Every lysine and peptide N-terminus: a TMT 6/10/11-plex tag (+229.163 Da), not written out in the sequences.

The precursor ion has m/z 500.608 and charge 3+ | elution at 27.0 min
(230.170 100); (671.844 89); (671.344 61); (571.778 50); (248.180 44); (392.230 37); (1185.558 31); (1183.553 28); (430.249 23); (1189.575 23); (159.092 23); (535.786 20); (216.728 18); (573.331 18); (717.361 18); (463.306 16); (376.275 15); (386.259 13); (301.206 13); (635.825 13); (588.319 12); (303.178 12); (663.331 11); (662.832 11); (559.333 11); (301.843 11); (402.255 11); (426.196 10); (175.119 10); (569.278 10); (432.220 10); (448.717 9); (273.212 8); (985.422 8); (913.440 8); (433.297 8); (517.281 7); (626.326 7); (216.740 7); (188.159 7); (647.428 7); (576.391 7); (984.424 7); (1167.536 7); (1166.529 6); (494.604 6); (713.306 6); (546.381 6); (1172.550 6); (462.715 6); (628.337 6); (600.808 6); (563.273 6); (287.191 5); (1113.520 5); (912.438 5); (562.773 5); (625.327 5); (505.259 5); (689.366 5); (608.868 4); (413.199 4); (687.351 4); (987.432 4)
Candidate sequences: no confident match
Observed mass: 1498.802 Da

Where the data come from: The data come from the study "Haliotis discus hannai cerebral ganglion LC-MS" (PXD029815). Biological source: Haliotis discus hannai. Experimental condition: run type: fraction series; material: cerebral ganglion; time of day: 00:00 (group D) and 12:00 (group L) mixed in TMT set. For digestion, trypsin was used. Mass spectrometer: LTQ FT. Fragmentation method: HCD.